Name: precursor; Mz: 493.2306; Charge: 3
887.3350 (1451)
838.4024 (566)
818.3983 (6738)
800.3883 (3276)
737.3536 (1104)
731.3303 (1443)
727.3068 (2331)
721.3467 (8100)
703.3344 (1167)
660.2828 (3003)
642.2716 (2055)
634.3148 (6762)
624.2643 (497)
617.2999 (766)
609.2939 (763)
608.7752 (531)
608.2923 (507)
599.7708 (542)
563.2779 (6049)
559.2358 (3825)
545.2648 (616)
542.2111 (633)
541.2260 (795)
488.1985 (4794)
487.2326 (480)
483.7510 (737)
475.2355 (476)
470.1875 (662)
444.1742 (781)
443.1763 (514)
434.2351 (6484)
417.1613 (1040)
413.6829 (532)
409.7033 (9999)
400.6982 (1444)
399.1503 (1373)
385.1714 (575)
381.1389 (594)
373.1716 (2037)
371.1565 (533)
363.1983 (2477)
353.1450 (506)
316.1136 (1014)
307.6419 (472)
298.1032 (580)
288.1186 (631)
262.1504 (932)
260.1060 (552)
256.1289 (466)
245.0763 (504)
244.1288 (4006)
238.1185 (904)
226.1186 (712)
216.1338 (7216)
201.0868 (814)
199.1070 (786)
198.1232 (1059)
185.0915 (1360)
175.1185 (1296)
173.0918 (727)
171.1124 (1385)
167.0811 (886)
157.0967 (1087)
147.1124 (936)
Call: [Carbamidomethyl]-SVEDATPSAEATSR, 0.70
Marked peaks: int. PS-28 at 157.0967; int. PS-18 at 167.0811; int. TP-28 at 171.1124; int. AT at 173.0918; y1 at 175.1185; int. PS at 185.0915; int. TP at 199.1070; int. AE at 201.0868; a2 at 216.1338; b2-18 at 226.1186; int. PSA-18 at 238.1185; b2 at 244.1288; int. ED at 245.0763; int. PSA at 256.1289; y2 at 262.1504; int. DAT at 288.1186; int. EDA-18 at 298.1032; int. EDA at 316.1136; y3 at 363.1983; b3 at 373.1716; int. DATP at 385.1714; y8-18^2 at 400.6982; y8^2 at 409.7033; int. EDAT at 417.1613; y4 at 434.2351; b4-18 at 470.1875; b4 at 488.1985; b5-18 at 541.2260; y5-18 at 545.2648; b5 at 559.2358; y5 at 563.2779; y12-18^2 at 608.7752; y6 at 634.3148; b6-18 at 642.2716; b6 at 660.2828; y7-18 at 703.3344; y7 at 721.3467; y8-18 at 800.3883; y8 at 818.3983

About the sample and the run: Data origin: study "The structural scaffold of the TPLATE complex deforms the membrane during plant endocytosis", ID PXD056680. Taxonomy: Arabidopsis thaliana. Proteins were digested with trypsin.